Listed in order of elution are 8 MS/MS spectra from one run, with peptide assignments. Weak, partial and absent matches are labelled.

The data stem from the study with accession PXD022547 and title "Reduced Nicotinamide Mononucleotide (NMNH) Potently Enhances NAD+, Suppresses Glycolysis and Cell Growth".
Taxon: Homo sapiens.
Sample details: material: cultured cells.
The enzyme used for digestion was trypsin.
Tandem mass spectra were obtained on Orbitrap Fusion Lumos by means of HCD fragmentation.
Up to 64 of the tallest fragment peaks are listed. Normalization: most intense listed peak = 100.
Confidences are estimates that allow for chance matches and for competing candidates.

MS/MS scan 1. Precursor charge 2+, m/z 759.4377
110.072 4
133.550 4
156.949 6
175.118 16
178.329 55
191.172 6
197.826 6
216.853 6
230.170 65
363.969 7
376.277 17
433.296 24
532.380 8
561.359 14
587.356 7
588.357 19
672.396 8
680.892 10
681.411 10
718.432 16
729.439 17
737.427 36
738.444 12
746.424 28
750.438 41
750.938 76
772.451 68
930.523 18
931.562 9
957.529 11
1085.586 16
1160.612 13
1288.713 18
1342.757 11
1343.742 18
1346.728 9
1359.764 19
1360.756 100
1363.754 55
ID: K(tmt)TEGTPNQGK(tmt)
Reliability: uncertain, 60%
Runners-up: (tmt)-KTEGTPNQGK(tmt), outside chance, 25%
Protein's organism: Homo sapiens; Observed mass: 1516.861 Da
Peak annotations, assuming the first: precursor-NH3^2+ = 750.938, y5 = 772.451, cleaved tag = 230.170, precursor-H2O^2+ = 750.438, b5 = 746.424, y2 = 433.296, b3 = 588.357, y7 = 930.523, y1 = 376.277, a5 = 718.432, b8 = 1085.586, y3 = 561.359, y9 = 1160.612, b7 = 957.529

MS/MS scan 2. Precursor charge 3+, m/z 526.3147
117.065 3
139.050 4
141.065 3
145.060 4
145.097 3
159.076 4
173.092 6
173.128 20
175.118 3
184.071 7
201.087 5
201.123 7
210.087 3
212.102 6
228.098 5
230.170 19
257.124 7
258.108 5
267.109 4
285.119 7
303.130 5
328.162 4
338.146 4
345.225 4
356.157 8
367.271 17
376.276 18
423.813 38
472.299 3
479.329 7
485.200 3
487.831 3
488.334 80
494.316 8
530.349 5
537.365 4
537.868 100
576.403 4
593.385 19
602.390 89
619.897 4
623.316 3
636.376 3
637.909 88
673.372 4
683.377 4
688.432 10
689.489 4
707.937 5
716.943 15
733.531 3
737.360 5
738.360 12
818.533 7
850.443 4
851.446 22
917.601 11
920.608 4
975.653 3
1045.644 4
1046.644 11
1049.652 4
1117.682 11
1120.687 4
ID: GSGTAEVELK(tmt)K(tmt)
Reliability: secure, 99%
Runners-up: none
Formula: C63[13C]8H123N15[15N]2O22; Protein's organism: Homo sapiens; Observed mass: 1575.922 Da
Peak annotations: y5^2+ = 537.868, y6^2+ = 602.390, y7^2+ = 637.909, y4^2+ = 488.334, y3^2+ = 423.813, y6-H2O^2+ = 593.385, cleaved tag = 230.170, y1 = 376.276, y2^2+ = 367.271, y9^2+ = 716.943, y8^2+ = 688.432, b5-H2O = 356.157, b4-H2O = 285.119, y4-H2O^2+ = 479.329, b3-H2O = 184.071, internal-TA = 173.092, internal-AE = 201.087, y9-H2O^2+ = 707.937, b4 = 303.130, internal-GT = 159.076, b2 = 145.060, b6-H2O = 485.200, y4 = 975.653, internal-GT-H2O = 141.065, a2 = 117.065, internal-TA-CO = 145.097, y2 = 733.531

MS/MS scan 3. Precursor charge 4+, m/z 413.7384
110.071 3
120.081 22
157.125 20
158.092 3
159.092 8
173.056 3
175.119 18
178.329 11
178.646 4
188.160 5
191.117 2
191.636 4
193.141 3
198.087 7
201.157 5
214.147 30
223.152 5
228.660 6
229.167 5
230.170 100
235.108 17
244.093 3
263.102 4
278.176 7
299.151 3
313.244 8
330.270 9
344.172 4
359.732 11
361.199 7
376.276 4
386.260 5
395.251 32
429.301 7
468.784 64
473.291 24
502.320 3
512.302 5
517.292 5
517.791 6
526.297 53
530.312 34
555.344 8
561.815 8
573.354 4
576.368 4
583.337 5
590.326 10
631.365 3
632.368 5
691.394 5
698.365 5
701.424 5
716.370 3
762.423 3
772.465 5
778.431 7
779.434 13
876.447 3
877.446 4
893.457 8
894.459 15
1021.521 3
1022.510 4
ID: K(tmt)DGADFAK(tmt)WR
Reliability: probable, 95%
Runners-up: none
Formula: C70[13C]8H120N18[15N]2O19; Observed mass: 1650.924 Da
Peak annotations: cleaved tag = 230.170, y5^2+ = 468.784, y6^2+ = 526.297, b3 = 530.312, y4^2+ = 395.251, b2 = 473.291, immonium F = 120.081, y1 = 175.119, internal-DF-CO = 235.108, y3^2+ = 359.732, y8^2+ = 590.326, a1 = 330.270, immonium W = 159.092, y7^2+ = 561.815, internal-AK(tmt) = 429.301, y2 = 361.199, y6-H2O^2+ 13C = 517.791, b3-H2O = 512.302, b5-H2O = 698.365, internal-DFAK(tmt) = 691.394, y6-H2O^2+ = 517.292, y4-NH3 = 772.465, y3-NH3 = 701.424, b4-H2O = 583.337, internal-FAK(tmt) = 576.368, y2-NH3 = 344.172, internal-DF = 263.102, a3 = 502.320, internal-DG = 173.056, internal-DGA = 244.093, b5 = 716.370, y1-NH3 = 158.092

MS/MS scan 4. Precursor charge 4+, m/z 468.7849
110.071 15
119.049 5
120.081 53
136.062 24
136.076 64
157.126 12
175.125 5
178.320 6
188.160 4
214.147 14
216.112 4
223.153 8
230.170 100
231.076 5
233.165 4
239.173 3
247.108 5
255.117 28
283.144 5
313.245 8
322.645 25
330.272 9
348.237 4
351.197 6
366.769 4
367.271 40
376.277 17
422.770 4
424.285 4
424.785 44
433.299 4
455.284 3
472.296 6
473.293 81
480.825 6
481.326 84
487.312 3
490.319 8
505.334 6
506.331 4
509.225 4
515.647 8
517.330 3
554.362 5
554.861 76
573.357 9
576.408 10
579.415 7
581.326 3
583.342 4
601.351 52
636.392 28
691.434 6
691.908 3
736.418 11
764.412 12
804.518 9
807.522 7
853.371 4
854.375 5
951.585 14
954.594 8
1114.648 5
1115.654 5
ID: K(tmt)DQYFLDK(tmt)K(tmt)
Reliability: secure, 98%
Runners-up: none
Formula: C79[13C]12H145N16[15N]3O22; Protein's organism: Homo sapiens; Observed mass: 1871.110 Da
Peak annotations: cleaved tag = 230.170, y4^2+ = 481.326, b2 = 473.293, y5^2+ = 554.861, immonium Y = 136.076, immonium F = 120.081, b3 = 601.351, y3^2+ = 424.785, y2^2+ = 367.271, y6^2+ = 636.392, y1 = 376.277, b4 = 764.412, a4 = 736.418, a1 = 330.272, a3 = 573.357, b3-H2O = 583.342, b2-H2O = 455.284, y7-NH3^2+ = 691.908

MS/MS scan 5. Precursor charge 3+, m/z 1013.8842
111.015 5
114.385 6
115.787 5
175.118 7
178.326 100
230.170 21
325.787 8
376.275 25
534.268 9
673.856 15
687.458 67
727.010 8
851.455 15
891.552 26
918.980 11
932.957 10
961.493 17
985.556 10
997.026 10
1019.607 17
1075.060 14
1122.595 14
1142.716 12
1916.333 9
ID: VGAVDADK(tmt)HHSLGGQYGVQGFPTIK(tmt)
Reliability: probable, 90%
Runners-up: none
Formula: C131[13C]8H217N35[15N]2O39; Protein's organism: Homo sapiens; Observed mass: 3038.631 Da
Peak annotations: y4 = 687.458, y6 = 891.552, y1 = 376.275, cleaved tag = 230.170, b17^2+ = 961.493, y7 = 1019.607, b11^2+ = 673.856, b15^2+ = 851.455, b9 = 1122.595, b19^2+ = 1075.060, b8 = 985.556

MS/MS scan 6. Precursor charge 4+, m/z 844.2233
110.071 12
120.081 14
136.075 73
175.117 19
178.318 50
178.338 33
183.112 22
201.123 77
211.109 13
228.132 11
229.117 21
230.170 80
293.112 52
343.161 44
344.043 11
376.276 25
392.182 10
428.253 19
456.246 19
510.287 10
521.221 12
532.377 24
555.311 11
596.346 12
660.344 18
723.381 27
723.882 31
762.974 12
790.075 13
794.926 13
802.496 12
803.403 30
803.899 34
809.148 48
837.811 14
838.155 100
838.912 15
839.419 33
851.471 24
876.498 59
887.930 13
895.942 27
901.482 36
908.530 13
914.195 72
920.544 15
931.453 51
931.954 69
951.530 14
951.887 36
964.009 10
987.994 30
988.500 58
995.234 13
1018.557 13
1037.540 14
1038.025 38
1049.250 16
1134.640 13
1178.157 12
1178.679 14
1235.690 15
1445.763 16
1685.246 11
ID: EVYELLDSPGK(tmt)VLLQSK(tmt)DQITAGNAAR
Reliability: probable, 90%
Runners-up: none
Formula: C143[13C]8H251N37[15N]2O47; Protein's organism: Homo sapiens; Observed mass: 3372.864 Da
Peak annotations: y20^3+ = 838.155, cleaved tag = 230.170, a2 = 201.123, immonium Y = 136.075, y22^3+ = 914.195, y21^3+ = 876.498, y19^3+ = 809.148, y9 = 901.482, y23^3+ = 951.887, y14^2+ = 851.471, b2 = 229.117, y1 = 175.117, y7 = 660.344, y25^3+ = 1049.250, y13^2+ = 794.926, b2-H2O = 211.109, b4 = 521.221, b3 = 392.182

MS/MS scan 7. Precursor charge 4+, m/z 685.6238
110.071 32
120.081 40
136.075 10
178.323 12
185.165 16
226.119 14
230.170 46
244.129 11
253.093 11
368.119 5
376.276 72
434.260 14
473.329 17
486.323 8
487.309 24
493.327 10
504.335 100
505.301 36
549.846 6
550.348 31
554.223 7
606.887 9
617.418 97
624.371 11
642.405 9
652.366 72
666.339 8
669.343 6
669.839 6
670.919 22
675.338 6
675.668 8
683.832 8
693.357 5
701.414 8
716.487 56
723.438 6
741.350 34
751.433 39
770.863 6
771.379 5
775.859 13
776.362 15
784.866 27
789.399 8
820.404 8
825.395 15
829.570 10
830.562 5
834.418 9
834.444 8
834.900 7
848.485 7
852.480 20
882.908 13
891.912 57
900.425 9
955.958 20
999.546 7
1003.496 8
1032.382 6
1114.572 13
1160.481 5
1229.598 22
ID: GFAFVTFDDHDSVDK(tmt)IVIQK(tmt)
Reliability: probable, 90%
Runners-up: none
Formula: C121[13C]8H197N27[15N]2O36; Observed mass: 2738.466 Da
Peak annotations: y2 = 504.335, y3 = 617.418, y1 = 376.276, y4 = 716.487, cleaved tag = 230.170, immonium F = 120.081, immonium H = 110.071, y2-NH3 = 487.309, b15^2+ = 955.958, y5 = 829.570, b16^3+ 13C = 675.668, b16-H2O^2+ = 1003.496, y2-H2O = 486.323, b16^3+ = 675.338, internal-DDH = 368.119

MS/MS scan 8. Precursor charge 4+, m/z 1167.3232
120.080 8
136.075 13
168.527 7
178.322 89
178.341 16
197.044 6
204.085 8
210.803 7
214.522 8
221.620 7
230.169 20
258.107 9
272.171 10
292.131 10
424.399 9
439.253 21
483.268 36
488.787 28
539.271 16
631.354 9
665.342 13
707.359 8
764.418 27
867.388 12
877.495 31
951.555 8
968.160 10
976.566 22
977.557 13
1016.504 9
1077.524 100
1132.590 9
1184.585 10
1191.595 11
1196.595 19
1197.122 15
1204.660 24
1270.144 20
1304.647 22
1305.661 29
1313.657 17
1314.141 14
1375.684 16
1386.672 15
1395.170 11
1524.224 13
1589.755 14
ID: (tmt)-TYGNVLVLDGVIQC(cam)TERDEFSYQEMIANLPLC(cam)SHPNPR at M+1
Reliability: probable, 85%
Runners-up: none
Formula: C200[13C]4H319N54[15N]O64S3; Protein's organism: Homo sapiens; Observed mass: 4665.264 Da (M+1 peak)
Peak annotations: y9 = 1077.524, y4 = 483.268, b6 = 877.495, y11 13C = 1305.661, b5 = 764.418, b9 = 1204.660, b7 = 976.566, y11 = 1304.647, b20^2+ = 1270.144, cleaved tag = 230.169, b19^2+ = 1196.595, b21^2+ = 1313.657, y9^2+ = 539.271, y12 = 1375.684, b22-NH3^2+ = 1386.672, b4 = 665.342, immonium Y = 136.075, y7 = 867.388, b22^2+ = 1395.170, internal-YQ = 292.131, y2 = 272.171, internal-QE = 258.107, y6 = 707.359, immonium F = 120.080